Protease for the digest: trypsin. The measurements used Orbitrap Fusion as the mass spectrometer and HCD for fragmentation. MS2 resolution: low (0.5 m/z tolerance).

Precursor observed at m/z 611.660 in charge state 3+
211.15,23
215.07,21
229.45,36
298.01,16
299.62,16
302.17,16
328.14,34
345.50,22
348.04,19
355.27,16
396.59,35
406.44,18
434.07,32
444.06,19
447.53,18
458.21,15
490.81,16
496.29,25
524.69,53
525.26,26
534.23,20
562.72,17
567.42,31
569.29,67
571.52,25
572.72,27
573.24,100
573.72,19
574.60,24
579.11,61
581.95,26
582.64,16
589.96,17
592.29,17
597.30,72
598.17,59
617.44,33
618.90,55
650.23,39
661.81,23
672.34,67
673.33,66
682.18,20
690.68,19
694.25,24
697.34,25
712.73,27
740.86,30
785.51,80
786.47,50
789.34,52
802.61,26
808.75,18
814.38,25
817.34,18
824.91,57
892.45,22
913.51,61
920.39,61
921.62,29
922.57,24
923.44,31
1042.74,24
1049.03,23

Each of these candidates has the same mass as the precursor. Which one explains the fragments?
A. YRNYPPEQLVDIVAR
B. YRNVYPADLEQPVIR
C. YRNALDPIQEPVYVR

Pick A, YRNYPPEQLVDIVAR. Tally of matched b and y ions: 17 for A, 2 for B and 1 for C.

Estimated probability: 0.99
Fragment ions:
302.17: b2-H2O
434.07: b3
458.21: y4
524.69: b8²⁺
573.24: y5
597.30: b4
618.90: y11²⁺
672.34: y6
694.25: b5
785.51: y7
786.47: y7 iso1
913.51: y8
920.39: b7
1042.74: y9